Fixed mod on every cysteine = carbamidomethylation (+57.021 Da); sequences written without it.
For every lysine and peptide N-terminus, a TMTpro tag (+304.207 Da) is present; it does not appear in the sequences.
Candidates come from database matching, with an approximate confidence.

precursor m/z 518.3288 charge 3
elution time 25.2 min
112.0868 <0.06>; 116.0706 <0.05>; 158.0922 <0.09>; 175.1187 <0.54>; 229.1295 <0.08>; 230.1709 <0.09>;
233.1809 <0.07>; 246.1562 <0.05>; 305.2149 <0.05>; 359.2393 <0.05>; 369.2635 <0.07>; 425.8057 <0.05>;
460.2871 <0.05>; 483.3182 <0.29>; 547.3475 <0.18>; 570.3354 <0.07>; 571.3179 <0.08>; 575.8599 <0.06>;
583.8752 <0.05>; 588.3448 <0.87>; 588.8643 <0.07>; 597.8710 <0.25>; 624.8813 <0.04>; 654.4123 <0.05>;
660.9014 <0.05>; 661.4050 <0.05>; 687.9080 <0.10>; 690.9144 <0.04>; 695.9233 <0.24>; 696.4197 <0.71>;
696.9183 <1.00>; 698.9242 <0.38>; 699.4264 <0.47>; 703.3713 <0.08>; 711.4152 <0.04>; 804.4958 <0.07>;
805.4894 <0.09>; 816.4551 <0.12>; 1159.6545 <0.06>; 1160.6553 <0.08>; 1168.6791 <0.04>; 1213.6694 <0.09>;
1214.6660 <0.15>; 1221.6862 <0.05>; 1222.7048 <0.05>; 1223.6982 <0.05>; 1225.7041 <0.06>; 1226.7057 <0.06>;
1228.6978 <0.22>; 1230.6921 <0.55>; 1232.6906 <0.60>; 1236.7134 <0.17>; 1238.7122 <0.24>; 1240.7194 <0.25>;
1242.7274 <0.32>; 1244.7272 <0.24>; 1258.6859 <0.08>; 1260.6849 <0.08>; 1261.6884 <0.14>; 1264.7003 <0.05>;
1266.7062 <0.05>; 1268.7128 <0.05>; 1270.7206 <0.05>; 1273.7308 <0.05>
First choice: KLDQTIAR
Match probability: 99%
PTMs: only the fixed ones
Elemental formula: C56[13C]14H123N15[15N]4O19
Calculated monoisotopic mass: 1551.9594 Da
Matched intensity: 30%
Bond coverage: 7 of 7
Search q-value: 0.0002
Protein's organism: Homo sapiens
Measured neutral mass: 1551.965 Da
Fragment assignments: y1 = 175.1187 | y2 = 246.1562 | y3 = 359.2393 | y4 = 460.2871 | y5 = 588.3448 | y6 = 703.3713 | y7 = 816.4551 | b1++ = 369.2635 | b2++ = 425.8057 | b3++ = 483.3182 | b4++ = 547.3475 | b5++ = 597.8710 | b6++ = 654.4123 | y1-NH3 = 158.0922 | y2-NH3 = 229.1295 | y5-H2O = 570.3354 | y5-NH3 = 571.3179 | b5-H2O++ = 588.8643 | R-NH3 immonium = 112.0868 | tag ion = 305.2149

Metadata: Sample organism: Homo sapiens. The digesting enzyme was trypsin. Note that fragmentation was by HCD.